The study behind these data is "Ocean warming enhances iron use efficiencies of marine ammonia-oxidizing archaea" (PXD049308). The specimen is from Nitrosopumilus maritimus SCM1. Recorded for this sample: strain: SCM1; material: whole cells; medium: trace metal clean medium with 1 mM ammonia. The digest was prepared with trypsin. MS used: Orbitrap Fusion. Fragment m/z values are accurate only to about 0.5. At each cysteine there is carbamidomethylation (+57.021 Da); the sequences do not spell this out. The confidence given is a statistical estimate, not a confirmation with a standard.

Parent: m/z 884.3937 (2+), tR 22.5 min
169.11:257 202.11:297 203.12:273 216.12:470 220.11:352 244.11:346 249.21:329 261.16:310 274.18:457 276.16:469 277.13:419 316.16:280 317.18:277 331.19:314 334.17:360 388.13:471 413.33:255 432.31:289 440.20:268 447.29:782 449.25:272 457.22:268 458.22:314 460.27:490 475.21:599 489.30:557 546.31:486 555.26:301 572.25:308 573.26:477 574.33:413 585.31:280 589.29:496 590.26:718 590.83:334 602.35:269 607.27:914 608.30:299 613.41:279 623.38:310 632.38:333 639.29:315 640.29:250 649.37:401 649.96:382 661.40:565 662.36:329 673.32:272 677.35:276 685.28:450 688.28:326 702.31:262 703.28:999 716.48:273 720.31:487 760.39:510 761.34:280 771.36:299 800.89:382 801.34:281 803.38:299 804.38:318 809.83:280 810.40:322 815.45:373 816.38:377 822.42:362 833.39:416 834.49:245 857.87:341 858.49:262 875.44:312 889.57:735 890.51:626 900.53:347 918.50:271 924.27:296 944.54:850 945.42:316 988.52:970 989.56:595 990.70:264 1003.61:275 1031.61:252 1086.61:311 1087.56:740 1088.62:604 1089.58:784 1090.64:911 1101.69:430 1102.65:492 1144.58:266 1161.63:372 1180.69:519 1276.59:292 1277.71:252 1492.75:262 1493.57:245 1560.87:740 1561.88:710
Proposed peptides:
* QSNFNEINTISGENSN (90%)
PTMs: none
Formula: C71H110N22O31
Calculated monoisotopic mass: 1766.7707 Da
Mass error: +1.2 ppm
Intensity explained: 20%
Cleavages seen: 5 of 15
Protein match: ABC-3 protein (Nmar_0330, A9A442)
Position in protein: 299-314
Stretches of unproven order: Q1-S2, N3-I7, N8-I10, S11-E13, S15-N16
Peak annotations: 202.11 is y2-H2O; 216.12 is b2; 220.11 is y2; 316.16 is y3-H2O; 334.17 is y3; 449.25 is a4; 573.26 is b5-H2O; 607.27 is y6; 608.30 is y6 iso1; 702.31 is b6-H2O or y7-H2O; 703.28 is b6-NH3 or y7-NH3; 720.31 is y7 or b6; 803.38 is y8-H2O; 815.45 is b7-H2O; 816.38 is b7-NH3; 833.39 is b7; 834.49 is b7 iso1; 875.44 is p-H2O²⁺; 1031.61 is y10-NH3 or b9-NH3; 1144.58 is b10-NH3; 1161.63 is b10